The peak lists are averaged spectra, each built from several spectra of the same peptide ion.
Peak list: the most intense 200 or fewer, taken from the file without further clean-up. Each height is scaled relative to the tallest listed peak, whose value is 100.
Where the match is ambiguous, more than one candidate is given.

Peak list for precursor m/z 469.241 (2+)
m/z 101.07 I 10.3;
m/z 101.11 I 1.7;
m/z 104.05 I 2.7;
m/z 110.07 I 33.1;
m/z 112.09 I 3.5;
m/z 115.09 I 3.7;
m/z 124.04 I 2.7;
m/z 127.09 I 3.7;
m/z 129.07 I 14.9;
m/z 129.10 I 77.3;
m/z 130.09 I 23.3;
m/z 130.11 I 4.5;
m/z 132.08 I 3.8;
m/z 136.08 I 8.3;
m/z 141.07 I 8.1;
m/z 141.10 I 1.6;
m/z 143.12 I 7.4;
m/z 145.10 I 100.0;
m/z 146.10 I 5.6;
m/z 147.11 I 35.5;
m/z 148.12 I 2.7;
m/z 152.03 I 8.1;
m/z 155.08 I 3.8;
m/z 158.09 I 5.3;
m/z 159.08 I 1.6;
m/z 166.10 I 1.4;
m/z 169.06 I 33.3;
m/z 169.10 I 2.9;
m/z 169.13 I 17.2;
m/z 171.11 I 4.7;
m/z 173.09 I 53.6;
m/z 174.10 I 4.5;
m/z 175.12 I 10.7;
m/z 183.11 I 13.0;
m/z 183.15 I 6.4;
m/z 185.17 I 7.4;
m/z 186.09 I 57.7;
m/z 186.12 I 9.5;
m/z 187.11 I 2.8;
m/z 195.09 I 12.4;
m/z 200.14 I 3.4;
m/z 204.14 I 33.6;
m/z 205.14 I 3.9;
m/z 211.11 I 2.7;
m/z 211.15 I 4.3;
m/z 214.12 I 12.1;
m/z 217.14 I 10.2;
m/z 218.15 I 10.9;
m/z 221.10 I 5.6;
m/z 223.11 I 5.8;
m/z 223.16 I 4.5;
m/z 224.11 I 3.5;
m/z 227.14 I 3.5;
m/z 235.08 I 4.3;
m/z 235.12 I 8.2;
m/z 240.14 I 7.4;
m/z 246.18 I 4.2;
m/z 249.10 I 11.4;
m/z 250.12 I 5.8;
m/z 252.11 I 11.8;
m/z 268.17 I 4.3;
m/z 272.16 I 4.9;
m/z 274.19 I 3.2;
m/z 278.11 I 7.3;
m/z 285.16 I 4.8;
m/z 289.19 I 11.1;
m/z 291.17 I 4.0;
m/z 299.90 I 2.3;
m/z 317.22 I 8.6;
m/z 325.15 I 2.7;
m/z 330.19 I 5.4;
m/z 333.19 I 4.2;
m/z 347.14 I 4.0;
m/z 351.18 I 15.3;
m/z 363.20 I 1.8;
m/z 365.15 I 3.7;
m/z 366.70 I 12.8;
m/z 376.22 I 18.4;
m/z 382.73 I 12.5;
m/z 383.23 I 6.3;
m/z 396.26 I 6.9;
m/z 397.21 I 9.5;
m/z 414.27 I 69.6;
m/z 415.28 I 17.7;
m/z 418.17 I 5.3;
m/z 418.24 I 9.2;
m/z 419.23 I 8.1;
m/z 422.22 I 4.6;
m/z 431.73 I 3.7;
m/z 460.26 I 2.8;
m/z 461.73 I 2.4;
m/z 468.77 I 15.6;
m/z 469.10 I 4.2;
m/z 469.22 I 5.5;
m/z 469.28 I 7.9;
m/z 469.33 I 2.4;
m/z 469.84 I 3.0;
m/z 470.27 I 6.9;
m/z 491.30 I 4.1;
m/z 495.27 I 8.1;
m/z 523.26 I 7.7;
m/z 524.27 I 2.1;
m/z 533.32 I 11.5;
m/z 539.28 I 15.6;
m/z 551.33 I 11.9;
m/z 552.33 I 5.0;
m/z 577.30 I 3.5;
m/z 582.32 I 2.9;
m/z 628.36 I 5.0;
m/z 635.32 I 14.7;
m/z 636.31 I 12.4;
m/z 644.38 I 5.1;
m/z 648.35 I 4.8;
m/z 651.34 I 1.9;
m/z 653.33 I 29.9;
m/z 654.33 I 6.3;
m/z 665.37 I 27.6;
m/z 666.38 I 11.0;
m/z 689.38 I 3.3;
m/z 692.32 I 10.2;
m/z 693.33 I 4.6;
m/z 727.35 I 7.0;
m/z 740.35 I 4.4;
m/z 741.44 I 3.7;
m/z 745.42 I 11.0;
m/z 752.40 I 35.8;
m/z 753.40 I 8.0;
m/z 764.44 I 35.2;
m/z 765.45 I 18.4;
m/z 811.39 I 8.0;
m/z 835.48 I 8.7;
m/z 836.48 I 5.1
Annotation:
mz,ion
147.11,y1
218.15,y2
289.19,y3
376.22,y4
539.28,y5
653.33,y6
752.40,y7
186.09,b2
285.16,b3
129.10,y1-H2O
130.09,y1-NH3
200.14,y2-H2O
272.16,y3-NH3
635.32,y6-H2O
636.31,y6-NH3
431.73,y8-H2O++
169.06,b2-NH3
158.09,a2
347.14,internal NYS-H2O
365.15,internal NYS
101.07,imm. Q
101.11,imm. K
136.08,imm. Y
130.11,y1-H2O 13C
148.12,y1 13C
654.33,y6 13C
753.40,y7 13C
Plausible peptides:
1) GQVNYSAAK (near certain, 99%)
Molecular formula: C40H64N12O14
Calculated mass: 936.4665 Da
Intensity explained: 31%
Bonds covered: 7 of 8
Residues the ladder does not order: G1-Q2

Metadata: The sample was sourced from Escherichia coli. Fragmentation: HCD.